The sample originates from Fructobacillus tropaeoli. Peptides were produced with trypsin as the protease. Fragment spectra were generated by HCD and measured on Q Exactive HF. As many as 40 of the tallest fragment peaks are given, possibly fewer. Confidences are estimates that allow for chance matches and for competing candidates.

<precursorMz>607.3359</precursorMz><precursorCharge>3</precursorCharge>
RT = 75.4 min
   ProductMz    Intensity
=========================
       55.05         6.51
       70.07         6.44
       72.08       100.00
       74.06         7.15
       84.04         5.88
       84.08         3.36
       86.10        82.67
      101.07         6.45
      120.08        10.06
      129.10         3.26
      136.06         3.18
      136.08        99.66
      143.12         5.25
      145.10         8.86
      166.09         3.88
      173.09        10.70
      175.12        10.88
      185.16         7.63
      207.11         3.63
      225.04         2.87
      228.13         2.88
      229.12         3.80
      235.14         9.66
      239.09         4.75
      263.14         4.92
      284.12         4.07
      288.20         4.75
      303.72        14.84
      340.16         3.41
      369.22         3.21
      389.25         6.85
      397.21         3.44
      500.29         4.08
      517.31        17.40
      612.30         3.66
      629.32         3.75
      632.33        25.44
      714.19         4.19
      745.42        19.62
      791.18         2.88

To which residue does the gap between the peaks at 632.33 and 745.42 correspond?
The residue mass of leucine or isoleucine (L/I) is 113.08, which matches the gap of 113.09.

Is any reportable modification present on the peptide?
No reportable modification.

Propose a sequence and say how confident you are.
TAVQQTLAYVLDQTLR [0.99]

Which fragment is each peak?
y1 175.12, y2 288.20, y3 389.25, y4 517.31, y5 632.33, y6 745.42, b2 173.09, b6 629.32, y4-NH3 500.29, b6-NH3 612.30, a1 74.06, a2 145.10, int(VQ) 228.13, int(LD) 229.12, int(YV-CO) 235.14, int(YV) 263.14, imm V 72.08, imm Q-NH3 84.04, imm L/I 86.10, imm Q 101.07, imm Y 136.08

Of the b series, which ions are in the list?
b2 and b6.

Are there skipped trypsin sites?
No, none.